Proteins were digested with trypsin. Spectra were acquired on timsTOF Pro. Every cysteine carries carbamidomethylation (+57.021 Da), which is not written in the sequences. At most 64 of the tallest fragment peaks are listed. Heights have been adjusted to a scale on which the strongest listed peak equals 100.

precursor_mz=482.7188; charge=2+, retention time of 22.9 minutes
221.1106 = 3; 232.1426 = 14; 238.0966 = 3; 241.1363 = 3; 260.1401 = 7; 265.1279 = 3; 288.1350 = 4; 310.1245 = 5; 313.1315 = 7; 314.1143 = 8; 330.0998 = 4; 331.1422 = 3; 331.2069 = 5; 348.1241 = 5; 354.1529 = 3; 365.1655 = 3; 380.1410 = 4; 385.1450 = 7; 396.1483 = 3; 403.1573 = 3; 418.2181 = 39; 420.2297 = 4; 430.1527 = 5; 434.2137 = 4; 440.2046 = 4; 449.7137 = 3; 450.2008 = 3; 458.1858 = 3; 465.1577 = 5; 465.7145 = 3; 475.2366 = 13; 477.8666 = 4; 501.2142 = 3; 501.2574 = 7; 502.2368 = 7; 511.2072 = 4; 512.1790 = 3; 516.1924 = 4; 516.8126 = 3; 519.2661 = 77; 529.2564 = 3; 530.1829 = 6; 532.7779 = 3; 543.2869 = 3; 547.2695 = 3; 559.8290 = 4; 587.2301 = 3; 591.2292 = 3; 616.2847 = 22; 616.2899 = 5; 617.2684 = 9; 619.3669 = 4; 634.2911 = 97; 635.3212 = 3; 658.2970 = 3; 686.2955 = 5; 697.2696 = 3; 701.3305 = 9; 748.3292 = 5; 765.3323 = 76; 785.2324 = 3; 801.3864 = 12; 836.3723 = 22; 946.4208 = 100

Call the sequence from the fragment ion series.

With a charge of 2+, the precursor at m/z 482.7188 amounts to 963.423 Da as a neutral molecule.

y series (read from the C-terminus; start 19.018, water plus a proton):
y2 232.1426: +213.1248 = tentatively G + R, or N + V, order unknown
y3 418.2181: +186.0755 = W
y4 519.2661: +101.0480 = T
y5 634.2911: +115.0250 = D
y6 765.3323: +131.0412 = M
y7 836.3723: +71.0400 = A
Remainder from the last y ion to MH+: 128.06 = Q

Combined: QAMDTW<213.1248>. These steps give only the mass of each gap.

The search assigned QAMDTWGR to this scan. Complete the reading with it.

213.1248: GR, 213.123 by calculation
The peptide's calculated mass is 963.423 Da.

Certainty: secure
Explained peaks: {"232.14": "y2", "418.22": "y3", "519.27": "y4", "260.14": "y4^2", "634.29": "y5", "765.33": "y6", "836.37": "y7", "331.14": "b3", "501.26": "y4-18", "502.24": "y4-17", "616.28": "y5-18", "617.27": "y5-17", "313.13": "b3-18", "314.11": "b3-17", "288.14": "internal-TW", "348.12": "internal-MDT", "403.16": "internal-DTW"}